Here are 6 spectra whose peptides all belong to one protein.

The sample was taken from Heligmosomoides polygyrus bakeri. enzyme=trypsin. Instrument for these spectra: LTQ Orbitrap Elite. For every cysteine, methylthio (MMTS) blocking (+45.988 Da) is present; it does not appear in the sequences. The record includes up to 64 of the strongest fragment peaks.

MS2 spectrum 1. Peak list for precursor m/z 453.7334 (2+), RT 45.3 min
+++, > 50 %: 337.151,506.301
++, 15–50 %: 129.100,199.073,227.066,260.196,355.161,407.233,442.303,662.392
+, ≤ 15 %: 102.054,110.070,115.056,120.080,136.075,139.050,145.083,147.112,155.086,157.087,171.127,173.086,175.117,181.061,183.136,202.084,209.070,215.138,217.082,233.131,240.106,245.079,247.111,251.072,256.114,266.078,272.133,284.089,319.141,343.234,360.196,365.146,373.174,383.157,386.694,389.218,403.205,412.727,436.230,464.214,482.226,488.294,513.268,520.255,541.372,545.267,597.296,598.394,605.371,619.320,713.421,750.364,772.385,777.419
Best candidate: EDGVVM[+15.9949]LK
Estimated probability: 0.99
Matched peaks:
147.112	y1
260.196	y2
407.233	y3
506.301	y4
605.371	y5
662.392	y6
777.419	y7
389.218	y7^2+
245.079	b2
343.234	y3-CH4SO
442.303	y4-CH4SO
488.294	y4-H2O
541.372	y5-CH4SO
598.394	y6-CH4SO
713.421	y7-CH4SO
227.066	b2-H2O
284.089	b3-H2O
383.157	b4-H2O
482.226	b5-H2O
102.054	a1
217.082	a2
247.111	internal VM[+15.9949]
360.196	internal VM[+15.9949]L
403.205	internal GVVM[+15.9949]

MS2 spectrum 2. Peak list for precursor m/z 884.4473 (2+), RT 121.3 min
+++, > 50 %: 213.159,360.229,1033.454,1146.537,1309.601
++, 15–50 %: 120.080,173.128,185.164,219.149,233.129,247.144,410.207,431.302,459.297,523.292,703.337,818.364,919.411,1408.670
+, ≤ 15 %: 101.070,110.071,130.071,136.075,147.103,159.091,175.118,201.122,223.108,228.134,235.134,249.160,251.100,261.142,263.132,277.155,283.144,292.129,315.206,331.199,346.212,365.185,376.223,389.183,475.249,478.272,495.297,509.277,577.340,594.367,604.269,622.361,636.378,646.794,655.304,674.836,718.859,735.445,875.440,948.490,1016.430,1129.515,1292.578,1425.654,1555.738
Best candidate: VLFVYINTDVEDNAR
Estimated probability: 0.99
Matched peaks:
175.118	y1
604.269	y5
703.337	y6
818.364	y7
919.411	y8
1033.454	y9
1146.537	y10
1309.601	y11
655.304	y11^2+
1408.670	y12
1555.738	y13
213.159	b2
360.229	b3
459.297	b4
622.361	b5
735.445	b6
1016.430	y9-NH3
1129.515	y10-NH3
1292.578	y11-NH3
646.794	y11-NH3^2+
185.164	a2
431.302	a4
594.367	a5
875.440	parent-H2O^2+
219.149	internal FV-CO
228.134	internal IN
247.144	internal FV
249.160	internal YI-CO
277.155	internal YI
376.223	internal VYI
410.207	internal FVY
523.292	internal LFVY
120.080	immonium F
136.075	immonium Y

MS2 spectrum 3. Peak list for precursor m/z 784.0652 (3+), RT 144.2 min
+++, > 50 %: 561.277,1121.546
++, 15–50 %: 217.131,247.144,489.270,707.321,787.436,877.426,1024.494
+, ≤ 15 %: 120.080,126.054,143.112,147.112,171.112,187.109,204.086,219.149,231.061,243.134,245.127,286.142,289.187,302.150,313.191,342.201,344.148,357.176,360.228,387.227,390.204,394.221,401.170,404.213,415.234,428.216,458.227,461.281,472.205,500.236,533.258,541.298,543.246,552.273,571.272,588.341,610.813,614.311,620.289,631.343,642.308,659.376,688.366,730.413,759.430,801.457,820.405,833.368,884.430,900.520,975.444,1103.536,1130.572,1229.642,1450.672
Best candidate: VFLEVAAGIDDVPFGISSEDAAK
Estimated probability: 0.99
Matched peaks:
147.112	y1
289.187	y3
404.213	y4
533.258	y5
620.289	y6
707.321	y7
820.405	y8
877.426	y9
1024.494	y10
1121.546	y11
561.277	y11^2+
610.813	y12^2+
1450.672	y14
247.144	b2
360.228	b3
489.270	b4
588.341	b5
659.376	b6
730.413	b7
787.436	b8
900.520	b9
1130.572	b11
1229.642	b12
1103.536	y11-H2O
552.273	y11-H2O^2+
219.149	a2
171.112	internal VA
231.061	internal DD
243.134	internal LE
245.127	internal PF
302.150	internal PFG
342.201	internal LEV
344.148	internal IDD
357.176	internal AGID
390.204	internal FLE
401.170	internal GIDD
415.234	internal PFGI
120.080	immonium F

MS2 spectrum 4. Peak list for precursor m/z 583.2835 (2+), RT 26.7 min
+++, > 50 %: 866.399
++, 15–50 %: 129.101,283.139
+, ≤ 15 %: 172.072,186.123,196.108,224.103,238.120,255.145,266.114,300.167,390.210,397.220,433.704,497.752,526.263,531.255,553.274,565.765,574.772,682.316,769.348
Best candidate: NGKPSEYTGGR
Estimated probability: 0.99
Matched peaks:
390.210	y4
553.274	y5
682.316	y6
769.348	y7
866.399	y8
433.704	y8^2+
497.752	y9^2+
526.263	y10^2+
172.072	b2
300.167	b3
397.220	b4
283.139	b3-NH3
574.772	parent-NH3^2+
186.123	internal GK

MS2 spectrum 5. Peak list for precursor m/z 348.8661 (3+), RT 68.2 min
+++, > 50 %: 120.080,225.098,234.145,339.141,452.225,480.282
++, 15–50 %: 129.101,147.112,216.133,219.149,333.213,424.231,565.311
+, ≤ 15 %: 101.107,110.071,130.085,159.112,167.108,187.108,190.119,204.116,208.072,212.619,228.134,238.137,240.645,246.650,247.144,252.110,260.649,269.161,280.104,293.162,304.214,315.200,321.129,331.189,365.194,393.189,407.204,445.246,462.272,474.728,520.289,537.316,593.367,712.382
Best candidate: SHNLLFVSK
Estimated probability: 0.99
Matched peaks:
147.112	y1
234.145	y2
333.213	y3
167.108	y3^2+
480.282	y4
240.645	y4^2+
593.367	y5
225.098	b2
339.141	b3
452.225	b4
565.311	b5
712.382	b6
129.101	y1-H2O
130.085	y1-NH3
216.133	y2-H2O
315.200	y3-H2O
462.272	y4-H2O
321.129	b3-H2O
424.231	a4
537.316	a5
159.112	internal VS-CO
187.108	internal VS
219.149	internal FV-CO
228.134	internal NL
247.144	internal FV
252.110	internal HN
365.194	internal HNL
101.107	immonium K
110.071	immonium H
120.080	immonium F

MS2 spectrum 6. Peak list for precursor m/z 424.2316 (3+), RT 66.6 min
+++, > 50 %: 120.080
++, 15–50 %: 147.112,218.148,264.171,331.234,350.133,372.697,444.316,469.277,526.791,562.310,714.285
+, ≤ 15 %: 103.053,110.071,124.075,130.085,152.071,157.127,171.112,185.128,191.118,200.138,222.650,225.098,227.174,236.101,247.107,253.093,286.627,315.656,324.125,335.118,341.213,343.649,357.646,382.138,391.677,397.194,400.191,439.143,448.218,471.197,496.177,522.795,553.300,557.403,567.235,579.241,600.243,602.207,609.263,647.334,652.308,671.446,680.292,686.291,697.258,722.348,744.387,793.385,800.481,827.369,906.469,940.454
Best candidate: FADHENIIIAK
Estimated probability: 0.99
Matched peaks:
147.112	y1
218.148	y2
331.234	y3
444.316	y4
557.403	y5
671.446	y6
800.481	y7
469.277	y8^2+
526.791	y9^2+
562.310	y10^2+
471.197	b4
236.101	b4^2+
600.243	b5
714.285	b6
357.646	b6^2+
827.369	b7
940.454	b8
130.085	y1-NH3
200.138	y2-H2O
553.300	y10-H2O^2+
697.258	b6-NH3
191.118	a2
686.291	a6
185.128	internal IA
225.098	internal DH-CO
227.174	internal II
253.093	internal DH
382.138	internal DHE
496.177	internal DHEN
110.071	immonium H
120.080	immonium F

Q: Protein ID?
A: protein disulfide-isomerase (HPBE_LOCUS6202, A0A183FHF8).

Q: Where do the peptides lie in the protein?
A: NGKPSEYTGGR (106-116), VFLEVAAGIDDVPFGISSEDAAK (207-229), EDGVVMLK (236-243), SHNLLFVSK (291-299), VLFVYINTDVEDNAR (322-336), FADHENIIIAK (450-460).

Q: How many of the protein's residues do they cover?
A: 14% (77 of 533 residues).